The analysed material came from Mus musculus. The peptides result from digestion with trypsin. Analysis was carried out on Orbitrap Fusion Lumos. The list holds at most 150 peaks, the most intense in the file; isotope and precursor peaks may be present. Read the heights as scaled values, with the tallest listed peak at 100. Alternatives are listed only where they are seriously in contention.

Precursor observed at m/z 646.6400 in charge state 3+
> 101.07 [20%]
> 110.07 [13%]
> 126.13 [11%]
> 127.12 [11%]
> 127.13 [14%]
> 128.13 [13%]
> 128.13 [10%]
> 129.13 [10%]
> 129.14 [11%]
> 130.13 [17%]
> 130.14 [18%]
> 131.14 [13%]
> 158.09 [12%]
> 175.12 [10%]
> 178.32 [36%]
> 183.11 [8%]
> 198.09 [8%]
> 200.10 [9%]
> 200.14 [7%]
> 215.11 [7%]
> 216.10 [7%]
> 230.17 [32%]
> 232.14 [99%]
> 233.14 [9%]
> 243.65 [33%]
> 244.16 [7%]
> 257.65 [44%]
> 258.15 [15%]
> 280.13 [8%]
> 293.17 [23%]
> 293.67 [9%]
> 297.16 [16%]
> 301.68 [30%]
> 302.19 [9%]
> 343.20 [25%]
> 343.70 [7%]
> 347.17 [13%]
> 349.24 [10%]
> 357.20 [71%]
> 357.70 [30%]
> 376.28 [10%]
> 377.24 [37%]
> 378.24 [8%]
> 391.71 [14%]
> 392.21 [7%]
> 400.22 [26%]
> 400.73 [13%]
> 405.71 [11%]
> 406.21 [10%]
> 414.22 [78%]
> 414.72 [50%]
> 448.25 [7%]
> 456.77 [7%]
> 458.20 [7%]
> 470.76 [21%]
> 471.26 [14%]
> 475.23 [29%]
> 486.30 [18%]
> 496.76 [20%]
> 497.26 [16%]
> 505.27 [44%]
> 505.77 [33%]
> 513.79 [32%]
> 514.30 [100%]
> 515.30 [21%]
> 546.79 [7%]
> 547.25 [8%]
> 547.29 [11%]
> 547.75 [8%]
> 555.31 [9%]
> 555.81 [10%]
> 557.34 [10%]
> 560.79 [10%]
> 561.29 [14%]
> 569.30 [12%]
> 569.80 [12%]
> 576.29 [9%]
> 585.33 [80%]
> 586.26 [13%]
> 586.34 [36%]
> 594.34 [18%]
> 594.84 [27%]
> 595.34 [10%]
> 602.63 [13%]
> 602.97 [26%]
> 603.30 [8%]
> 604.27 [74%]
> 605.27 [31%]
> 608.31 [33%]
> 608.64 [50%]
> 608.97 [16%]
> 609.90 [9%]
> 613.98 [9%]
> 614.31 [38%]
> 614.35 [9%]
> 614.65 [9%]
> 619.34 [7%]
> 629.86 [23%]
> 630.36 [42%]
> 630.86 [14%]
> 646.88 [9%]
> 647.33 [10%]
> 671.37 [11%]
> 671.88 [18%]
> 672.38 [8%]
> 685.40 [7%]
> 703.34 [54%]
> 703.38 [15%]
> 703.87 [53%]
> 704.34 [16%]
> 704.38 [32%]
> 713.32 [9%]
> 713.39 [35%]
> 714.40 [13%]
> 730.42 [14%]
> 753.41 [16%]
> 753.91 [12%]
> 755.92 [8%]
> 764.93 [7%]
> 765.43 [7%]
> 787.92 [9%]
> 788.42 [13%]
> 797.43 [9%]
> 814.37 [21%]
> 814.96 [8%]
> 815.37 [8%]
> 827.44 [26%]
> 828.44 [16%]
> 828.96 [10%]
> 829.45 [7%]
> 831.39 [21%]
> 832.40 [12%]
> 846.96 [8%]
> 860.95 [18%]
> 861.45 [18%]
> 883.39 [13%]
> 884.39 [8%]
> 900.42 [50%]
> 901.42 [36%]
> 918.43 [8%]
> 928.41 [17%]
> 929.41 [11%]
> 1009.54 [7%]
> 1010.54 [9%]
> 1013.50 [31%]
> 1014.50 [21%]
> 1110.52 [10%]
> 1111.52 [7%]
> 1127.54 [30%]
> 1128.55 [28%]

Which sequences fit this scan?
- [TMT6plex]-FHAQNLS[Phospho]QVEQDGR | near certain

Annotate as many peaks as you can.
101.07  imm Q
110.07  imm H
126.13  reporter ion
127.12  reporter ion
127.13  reporter ion
128.13  reporter ion
128.13  reporter ion
129.13  reporter ion
129.14  reporter ion
130.13  reporter ion
130.14  reporter ion
131.14  reporter ion
158.09  y1-17
175.12  y1
200.10  AQ internal
215.11  y2-17
230.17  tag ion
232.14  y2
233.14  y2 M+1
257.65  b2^2
258.15  b2^2 M+1
293.17  b3^2
293.67  b3^2 M+1
347.17  y3
349.24  a1
357.20  b4^2
357.70  b4^2 M+1
377.24  b1
378.24  b1 M+1
405.71  b5-17^2
406.21  b5-17^2 M+1
414.22  b5^2
414.72  b5^2 M+1
458.20  y4-17
470.76  b6^2
471.26  b6^2 M+1
475.23  y4
486.30  a2
505.27  b7-98^2
505.77  b7-98^2 M+1
514.30  b2
515.30  b2 M+1
557.34  a3
569.30  b8-98^2
569.80  b8-98^2 M+1
585.33  b3
586.26  y5-18
586.34  b3 M+1
604.27  y5
605.27  y5 M+1
613.98  prec-98^3
685.40  a4
703.34  y6
704.34  y6 M+1
713.39  b4
714.40  b4 M+1
814.37  y7-17
815.37  y7-17 M+1
827.44  b5
828.44  b5 M+1
831.39  y7
832.40  y7 M+1
900.42  y8-98
901.42  y8-98 M+1
1009.54  b7-98
1010.54  b7-98 M+1
1013.50  y9-98
1014.50  y9-98 M+1
1127.54  y10-98
1128.55  y10-98 M+1

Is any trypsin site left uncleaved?
No, none.

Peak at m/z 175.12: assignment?
The peak at m/z 175.12 belongs to y1, i.e. the last residue (R), charge 1+.